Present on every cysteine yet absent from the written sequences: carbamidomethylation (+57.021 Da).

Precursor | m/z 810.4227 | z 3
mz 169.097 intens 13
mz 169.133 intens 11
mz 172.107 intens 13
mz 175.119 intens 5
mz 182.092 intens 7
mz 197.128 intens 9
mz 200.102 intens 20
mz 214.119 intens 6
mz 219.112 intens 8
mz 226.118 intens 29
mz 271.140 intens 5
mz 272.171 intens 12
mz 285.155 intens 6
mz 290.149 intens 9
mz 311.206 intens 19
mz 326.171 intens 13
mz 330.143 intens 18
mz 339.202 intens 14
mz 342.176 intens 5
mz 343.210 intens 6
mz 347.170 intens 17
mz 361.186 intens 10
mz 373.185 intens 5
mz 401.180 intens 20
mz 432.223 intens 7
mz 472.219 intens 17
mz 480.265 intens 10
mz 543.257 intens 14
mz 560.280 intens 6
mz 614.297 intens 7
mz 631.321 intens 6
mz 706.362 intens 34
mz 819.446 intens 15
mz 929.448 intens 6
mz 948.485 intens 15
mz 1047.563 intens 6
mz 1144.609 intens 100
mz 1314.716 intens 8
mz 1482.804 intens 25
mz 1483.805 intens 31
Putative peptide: QAFAAAAASSAPAGLPVELPEHAPR, 0.99
Modified residues: none
Calculated mass: 2428.2499 Da
Mass error: -1.5 ppm
Explained intensity: 93%
Backbone bonds with an ion: 15 of 24
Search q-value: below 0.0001
Measured neutral mass: 2428.246 Da
Order taken from the database: Q1-A2, A8-A11, P12-A13, G14-L15, P20-E21
Identified fragments:
169.10	internal AP
169.13	internal PV-CO
172.11	y3++
175.12	y1+
182.09	b2-H2O+
197.13	internal PV
200.10	b2+
214.12	internal AAA
219.11	internal AF
226.12	internal PAG
272.17	y2+
285.16	internal AAAA
290.15	internal AFA
326.17	internal PVE
330.14	b3-NH3+
339.20	internal PAGL
343.21	y3+
347.17	b3+
361.19	internal AFAA
401.18	b4-NH3+
472.22	b5-NH3+
480.27	y4+
543.26	b6-NH3+
560.28	b6+
614.30	b7-NH3+
631.32	b7+
706.36	y6+
819.45	y7+
929.45	b11-H2O+
948.49	y8+
1047.56	y9+
1144.61	y10+
1314.72	y12+
1482.80	y14+
1483.81	y14+ isotope

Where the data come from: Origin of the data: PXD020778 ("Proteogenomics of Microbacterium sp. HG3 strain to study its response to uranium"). The analysed material came from Microbacterium sp. Sample details: strain: HG3. Proteolysis was carried out with trypsin. Measurements were performed with Q Exactive HF as the instrument.